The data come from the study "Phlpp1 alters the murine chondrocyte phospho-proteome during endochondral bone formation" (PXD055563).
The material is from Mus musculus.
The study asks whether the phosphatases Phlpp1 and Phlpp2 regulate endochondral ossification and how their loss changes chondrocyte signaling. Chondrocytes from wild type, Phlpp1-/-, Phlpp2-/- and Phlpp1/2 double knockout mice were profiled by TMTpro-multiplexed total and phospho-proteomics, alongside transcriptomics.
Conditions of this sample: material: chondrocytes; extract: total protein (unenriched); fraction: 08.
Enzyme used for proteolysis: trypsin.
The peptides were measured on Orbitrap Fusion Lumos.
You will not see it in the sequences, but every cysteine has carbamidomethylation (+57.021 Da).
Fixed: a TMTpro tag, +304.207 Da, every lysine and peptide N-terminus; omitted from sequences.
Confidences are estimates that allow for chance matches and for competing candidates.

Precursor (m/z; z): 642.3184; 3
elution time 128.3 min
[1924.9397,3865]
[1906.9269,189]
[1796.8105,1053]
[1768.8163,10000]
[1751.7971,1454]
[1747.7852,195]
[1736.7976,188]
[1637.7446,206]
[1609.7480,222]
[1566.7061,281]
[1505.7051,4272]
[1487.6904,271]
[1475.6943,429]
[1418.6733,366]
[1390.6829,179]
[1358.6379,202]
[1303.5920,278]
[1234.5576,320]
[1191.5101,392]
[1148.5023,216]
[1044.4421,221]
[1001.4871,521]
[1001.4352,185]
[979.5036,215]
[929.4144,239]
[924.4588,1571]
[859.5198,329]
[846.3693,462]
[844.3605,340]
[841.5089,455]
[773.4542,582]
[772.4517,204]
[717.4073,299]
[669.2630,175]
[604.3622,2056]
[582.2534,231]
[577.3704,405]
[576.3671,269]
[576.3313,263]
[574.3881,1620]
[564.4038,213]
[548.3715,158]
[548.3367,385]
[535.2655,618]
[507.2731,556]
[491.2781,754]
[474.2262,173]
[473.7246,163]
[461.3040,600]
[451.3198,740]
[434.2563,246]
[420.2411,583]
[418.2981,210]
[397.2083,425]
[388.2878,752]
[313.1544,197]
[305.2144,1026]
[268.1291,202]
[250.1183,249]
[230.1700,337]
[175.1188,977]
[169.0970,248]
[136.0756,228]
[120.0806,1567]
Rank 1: DSPLFDFIESCLR with a sodium ion in place of a proton (+21.982 Da); the site is not settled (0.90)
Protein's organism: Mus musculus
Neutral mass: 1923.933 Da
Fragment annotation: 175.1188 y1, 535.2655 y4, 924.4588 y7, 1418.6733 y11, 1505.7051 y12, 420.2411 b1, 507.2731 b2, 717.4073 b4, 1001.4871 b6, 1390.6829 b9, 1637.7446 b11, 1044.4421 y8-NH3, 1191.5101 y9-NH3, 1487.6904 y12-H2O, 576.3313 a3, 1609.7480 a11, 1924.9397 p, 120.0806 imm. F, 305.2144 whole tag